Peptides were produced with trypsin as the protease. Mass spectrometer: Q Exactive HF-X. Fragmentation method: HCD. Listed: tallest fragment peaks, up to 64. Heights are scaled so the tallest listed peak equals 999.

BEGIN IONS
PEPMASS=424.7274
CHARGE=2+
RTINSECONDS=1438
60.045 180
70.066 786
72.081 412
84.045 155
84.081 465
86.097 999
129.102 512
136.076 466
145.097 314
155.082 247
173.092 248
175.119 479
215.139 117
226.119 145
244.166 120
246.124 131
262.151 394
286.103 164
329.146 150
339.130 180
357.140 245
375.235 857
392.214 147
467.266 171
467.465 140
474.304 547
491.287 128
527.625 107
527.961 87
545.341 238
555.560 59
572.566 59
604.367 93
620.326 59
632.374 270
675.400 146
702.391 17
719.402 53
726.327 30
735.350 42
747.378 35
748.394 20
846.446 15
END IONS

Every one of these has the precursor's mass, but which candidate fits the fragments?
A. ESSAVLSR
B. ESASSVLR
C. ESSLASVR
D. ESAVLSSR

The answer is A. b and y ions with a match: 7 for A, 4 for B, 4 for C and 4 for D.

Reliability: high, 99%
Assignments:
immonium S 60.045
immonium V 72.081
immonium E-H2O 84.045
immonium L/I 86.097
y1 175.119
y2 262.151
b3-H2O 286.103
b4-H2O 357.140
y3 375.235
y4 474.304
y5 545.341
y6 632.374
y7 719.402